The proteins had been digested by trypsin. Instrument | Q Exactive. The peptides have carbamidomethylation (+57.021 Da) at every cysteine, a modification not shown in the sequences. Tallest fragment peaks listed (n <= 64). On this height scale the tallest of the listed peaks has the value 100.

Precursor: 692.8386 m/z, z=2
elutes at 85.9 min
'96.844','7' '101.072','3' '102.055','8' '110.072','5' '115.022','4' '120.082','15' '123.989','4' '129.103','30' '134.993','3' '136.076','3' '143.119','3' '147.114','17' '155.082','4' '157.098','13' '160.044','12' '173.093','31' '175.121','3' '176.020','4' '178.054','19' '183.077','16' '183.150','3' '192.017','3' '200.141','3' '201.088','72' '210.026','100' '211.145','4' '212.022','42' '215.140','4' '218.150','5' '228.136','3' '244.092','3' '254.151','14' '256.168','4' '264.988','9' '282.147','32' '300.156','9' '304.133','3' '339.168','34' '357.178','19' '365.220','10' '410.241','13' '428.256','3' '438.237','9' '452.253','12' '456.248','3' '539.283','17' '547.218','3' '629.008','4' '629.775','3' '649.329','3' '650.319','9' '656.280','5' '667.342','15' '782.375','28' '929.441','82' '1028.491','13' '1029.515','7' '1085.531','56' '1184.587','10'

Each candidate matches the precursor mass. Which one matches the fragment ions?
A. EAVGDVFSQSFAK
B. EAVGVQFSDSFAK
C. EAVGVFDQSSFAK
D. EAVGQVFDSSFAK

Answer: C
Count the b and y ions that match: 11 for A, 12 for B, 14 for C and 11 for D.

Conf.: near certain, 99%
Assigned peaks:
929.441  y8
201.088  b2
1085.531  y10
339.168  b4-H2O
282.147  b3-H2O
173.093  a2
129.103  y1-H2O
782.375  y7
357.178  b4
147.114  y1
539.283  y5
183.077  b2-H2O
667.342  y6
120.082  imm(F)
157.098  int VG
452.253  y4
1184.587  y11
365.220  y3
650.319  y6-NH3
300.156  b3
438.237  b5-H2O
102.055  a1
218.150  y2
256.168  int VGV
649.329  y6-H2O
456.248  b5
228.136  int AVG
200.141  y2-H2O
244.092  int DQ
101.072  imm(Q)